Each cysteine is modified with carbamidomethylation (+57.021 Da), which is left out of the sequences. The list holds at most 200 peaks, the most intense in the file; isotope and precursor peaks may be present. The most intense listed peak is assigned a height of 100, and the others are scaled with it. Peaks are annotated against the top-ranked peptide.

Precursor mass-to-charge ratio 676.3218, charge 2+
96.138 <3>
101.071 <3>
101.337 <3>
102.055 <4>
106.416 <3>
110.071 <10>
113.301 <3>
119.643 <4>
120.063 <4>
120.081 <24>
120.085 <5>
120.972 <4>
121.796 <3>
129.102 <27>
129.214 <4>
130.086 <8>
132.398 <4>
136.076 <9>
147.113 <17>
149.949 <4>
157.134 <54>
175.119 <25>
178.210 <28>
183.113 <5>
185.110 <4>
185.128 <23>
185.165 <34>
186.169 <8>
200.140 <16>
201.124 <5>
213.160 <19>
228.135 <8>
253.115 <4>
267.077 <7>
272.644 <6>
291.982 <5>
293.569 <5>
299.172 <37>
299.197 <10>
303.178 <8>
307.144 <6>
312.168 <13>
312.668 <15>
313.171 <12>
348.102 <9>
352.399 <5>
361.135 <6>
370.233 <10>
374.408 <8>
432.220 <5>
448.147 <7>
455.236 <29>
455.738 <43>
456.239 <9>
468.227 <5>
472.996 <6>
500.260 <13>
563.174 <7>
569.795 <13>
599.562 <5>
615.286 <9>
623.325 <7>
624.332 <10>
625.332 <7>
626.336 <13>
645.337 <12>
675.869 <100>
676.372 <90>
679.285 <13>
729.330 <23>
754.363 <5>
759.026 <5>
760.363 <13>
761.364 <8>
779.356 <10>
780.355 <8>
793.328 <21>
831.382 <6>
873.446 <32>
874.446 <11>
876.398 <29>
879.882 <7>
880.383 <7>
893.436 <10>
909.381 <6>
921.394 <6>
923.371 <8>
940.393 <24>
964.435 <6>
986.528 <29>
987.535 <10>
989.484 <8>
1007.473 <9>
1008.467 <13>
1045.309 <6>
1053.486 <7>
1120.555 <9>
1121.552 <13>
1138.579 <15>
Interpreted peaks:
y1 +R	175.119
y6	679.285
y7 +N	793.328
y8 +F	940.393
y9 +I	1053.486
b2 +AI	185.128
b3 +N	299.172
y5-CH4SO	500.260
y6-CH4SO	615.286
y7-CH4SO	729.330
y8-CH4SO	876.398
y8-NH3	923.371
y9-CH4SO	989.484
a2	157.134
Imm-F	120.081
What it could be:
  AINIFNN(deam)GNM(ox)AR (0.75)
  AINIFNNGN(deam)M(ox)AR (0.25)
Measured neutral mass: 1350.629 Da

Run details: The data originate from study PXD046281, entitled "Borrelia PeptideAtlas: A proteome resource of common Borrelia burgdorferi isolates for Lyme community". Sample species: Borreliella burgdorferi. Conditions of this sample: run type: fraction series; strain: B31-5A4; extract: total proteome, high pH reversed-phase fractionation; fraction: fraction 14.